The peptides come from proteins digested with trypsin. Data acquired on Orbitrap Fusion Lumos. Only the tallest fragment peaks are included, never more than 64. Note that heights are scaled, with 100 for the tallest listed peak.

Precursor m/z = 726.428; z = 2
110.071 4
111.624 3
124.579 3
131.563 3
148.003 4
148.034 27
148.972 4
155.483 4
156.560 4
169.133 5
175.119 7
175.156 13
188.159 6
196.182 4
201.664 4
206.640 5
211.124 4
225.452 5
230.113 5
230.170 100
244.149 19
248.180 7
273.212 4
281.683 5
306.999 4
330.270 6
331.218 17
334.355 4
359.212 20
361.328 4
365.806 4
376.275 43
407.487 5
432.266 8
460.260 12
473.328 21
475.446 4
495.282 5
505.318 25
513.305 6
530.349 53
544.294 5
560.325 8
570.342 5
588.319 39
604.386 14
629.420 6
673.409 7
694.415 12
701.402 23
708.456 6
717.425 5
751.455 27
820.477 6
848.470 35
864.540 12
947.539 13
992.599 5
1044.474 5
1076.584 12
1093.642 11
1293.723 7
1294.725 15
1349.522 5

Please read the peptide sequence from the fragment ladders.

Neutral precursor mass: 1450.841 Da, from m/z 726.428 at charge 2+.

y ladder as read from the C-terminus, with water plus a proton (19.018) as the base:
y1 376.275: +357.257 = K(+229.16)
y2 505.318: +129.043 = E
y3 604.386: +99.068 = V
y4 751.455: +147.069 = F
y5 864.540: +113.085 = L/I
y6 992.599: +128.059 = Q
y7 1093.642: +101.043 = T
Subtract the last y ion from the whole peptide (MH+): 358.21 = E with the terminal +229.16

The b series goes from the N-terminus, and its starting value is a proton (1.007):
b1 359.212: +358.205 = E with the terminal +229.16
b2 460.260: +101.048 = T
b3 588.319: +128.059 = Q
b4 701.402: +113.083 = L/I
b5 848.470: +147.068 = F
b6 947.539: +99.069 = V
b7 1076.584: +129.045 = E
From the final b ion to the whole peptide (MH+ minus water): 357.25 = K(+229.16)

Assigned peptide (tmt)-ETQIFVEK(tmt), theoretical mass 1450.844 Da. The steps do not tell L from I, so the letters chosen there are not shown by the ladders.

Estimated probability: 99%
Labelled peaks: int(TQ) at 230.11, cleaved tag at 230.17, a1 at 331.22, b1 at 359.21, y1 at 376.28, a2 at 432.27, b2 at 460.26, y2 at 505.32, a3 at 560.33, b3 at 588.32, y3 at 604.39, a4 at 673.41, b4 at 701.40, precursor-H2O(2+) at 717.43, y4 at 751.46, a5 at 820.48, b5 at 848.47, y5 at 864.54, b6 at 947.54, y6 at 992.60, b7 at 1076.58, y7 at 1093.64